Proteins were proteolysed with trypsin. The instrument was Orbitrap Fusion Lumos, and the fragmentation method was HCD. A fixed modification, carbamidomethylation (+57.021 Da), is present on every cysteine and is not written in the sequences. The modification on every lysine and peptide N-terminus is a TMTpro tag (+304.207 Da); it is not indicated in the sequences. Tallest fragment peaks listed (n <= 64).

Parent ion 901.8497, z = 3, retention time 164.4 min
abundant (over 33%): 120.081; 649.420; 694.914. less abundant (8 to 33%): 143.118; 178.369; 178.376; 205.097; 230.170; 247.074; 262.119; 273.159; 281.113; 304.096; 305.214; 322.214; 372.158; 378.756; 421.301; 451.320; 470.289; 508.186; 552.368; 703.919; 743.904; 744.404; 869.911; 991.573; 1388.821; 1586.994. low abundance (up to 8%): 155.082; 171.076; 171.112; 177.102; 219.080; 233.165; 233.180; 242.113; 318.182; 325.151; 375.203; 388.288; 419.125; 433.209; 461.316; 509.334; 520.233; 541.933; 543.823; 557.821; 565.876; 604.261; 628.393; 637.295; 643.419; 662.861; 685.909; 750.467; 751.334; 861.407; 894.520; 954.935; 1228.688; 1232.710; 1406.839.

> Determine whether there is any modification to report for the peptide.
Yes, the peptide has phosphorylation on S3.

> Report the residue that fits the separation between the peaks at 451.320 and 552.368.
Observed 101.048, residue mass 101.048, matched to threonine (T).

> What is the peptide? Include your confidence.
1. RLS[+79.9663]LLFLGSDIIPGSTPTK - 0.99

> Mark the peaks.
451.320: y1
552.368: y2
649.420: y3
750.467: y4
894.520: y6
991.573: y7
461.316: b1
557.821: b6^2+
743.904: b10^2+
543.823: y8-18^2+
643.419: b3-98
322.214: b3-98^2+
378.756: b4-98^2+
1388.821: b10-98
694.914: b10-98^2+
143.118: internal-LG-28
155.082: internal-PG
171.112: internal-LG
242.113: internal-PGS
318.182: internal-FLG
120.081: Imm-F
305.214: intact tag
744.404: b10^2+ isotope

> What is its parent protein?
Ral guanine nucleotide dissociation stimulator-like 1 (Rgl1, Q60695), residues 518 to 536.